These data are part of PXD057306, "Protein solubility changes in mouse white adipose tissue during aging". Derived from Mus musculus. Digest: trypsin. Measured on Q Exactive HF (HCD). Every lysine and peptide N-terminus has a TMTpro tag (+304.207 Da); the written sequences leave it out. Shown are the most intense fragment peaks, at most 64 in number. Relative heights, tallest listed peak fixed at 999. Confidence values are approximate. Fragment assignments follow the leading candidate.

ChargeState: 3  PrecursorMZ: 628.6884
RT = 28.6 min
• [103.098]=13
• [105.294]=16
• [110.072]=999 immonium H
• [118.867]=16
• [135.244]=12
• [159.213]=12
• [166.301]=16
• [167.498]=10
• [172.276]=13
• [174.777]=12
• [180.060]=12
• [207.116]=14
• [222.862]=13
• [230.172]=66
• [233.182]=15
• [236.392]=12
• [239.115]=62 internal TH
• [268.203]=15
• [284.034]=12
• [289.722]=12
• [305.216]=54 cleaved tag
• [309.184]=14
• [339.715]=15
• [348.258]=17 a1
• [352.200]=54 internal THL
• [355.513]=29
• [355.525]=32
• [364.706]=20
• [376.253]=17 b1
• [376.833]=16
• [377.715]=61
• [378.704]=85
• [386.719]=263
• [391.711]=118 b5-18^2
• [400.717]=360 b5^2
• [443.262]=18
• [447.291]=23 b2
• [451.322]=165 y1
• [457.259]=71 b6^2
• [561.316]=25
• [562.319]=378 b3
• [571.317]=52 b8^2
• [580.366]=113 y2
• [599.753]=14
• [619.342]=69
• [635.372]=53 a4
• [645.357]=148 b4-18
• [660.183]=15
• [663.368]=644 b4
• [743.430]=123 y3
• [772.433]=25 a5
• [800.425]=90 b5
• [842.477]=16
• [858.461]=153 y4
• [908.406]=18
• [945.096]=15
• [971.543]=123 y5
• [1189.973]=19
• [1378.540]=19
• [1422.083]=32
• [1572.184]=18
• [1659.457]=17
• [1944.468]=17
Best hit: AADTHLIDYEK
Posterior probability: 99%
Not ruled out: none found
PTMs: only the fixed ones
Formula: C72[13C]14H136N16[15N]4O26
Precursor mass error: +7.8 ppm
Bonds covered: 10 of 10